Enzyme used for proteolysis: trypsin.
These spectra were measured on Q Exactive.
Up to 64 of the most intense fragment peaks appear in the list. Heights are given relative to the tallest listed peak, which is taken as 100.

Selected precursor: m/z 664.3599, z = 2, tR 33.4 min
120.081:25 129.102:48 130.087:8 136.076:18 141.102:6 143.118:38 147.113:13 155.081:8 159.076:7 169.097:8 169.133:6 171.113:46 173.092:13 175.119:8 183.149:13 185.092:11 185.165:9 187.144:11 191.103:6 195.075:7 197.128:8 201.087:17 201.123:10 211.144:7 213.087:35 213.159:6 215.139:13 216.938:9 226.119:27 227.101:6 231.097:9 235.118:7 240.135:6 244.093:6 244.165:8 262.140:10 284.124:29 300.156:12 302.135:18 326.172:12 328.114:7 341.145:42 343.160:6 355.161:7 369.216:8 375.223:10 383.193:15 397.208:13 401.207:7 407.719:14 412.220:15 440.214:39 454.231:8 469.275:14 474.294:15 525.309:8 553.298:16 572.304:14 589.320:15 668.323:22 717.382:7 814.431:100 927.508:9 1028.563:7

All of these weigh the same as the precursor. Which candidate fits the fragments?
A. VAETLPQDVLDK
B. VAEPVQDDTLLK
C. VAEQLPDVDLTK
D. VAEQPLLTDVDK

The answer is A. Per candidate, the matched b and y ions number 13 for A, 5 for B, 4 for C and 5 for D.

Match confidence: almost certain, 99%
Matched peaks:
* 147.11 = y1
* 262.14 = y2
* 375.22 = y3
* 474.29 = y4
* 589.32 = y5
* 717.38 = y6
* 814.43 = y7
* 407.72 = y7^2
* 927.51 = y8
* 1028.56 = y9
* 171.11 = b2
* 300.16 = b3
* 401.21 = b4
* 129.10 = y1-18
* 130.09 = y1-17
* 383.19 = b4-18
* 143.12 = a2
* 284.12 = internal-AET-18
* 302.14 = internal-AET
* 341.15 = internal-PQD
* 343.16 = internal-QDV
* 440.21 = internal-PQDV
* 454.23 = internal-LPQD
* 553.30 = internal-PQDVL
* 668.32 = internal-PQDVLD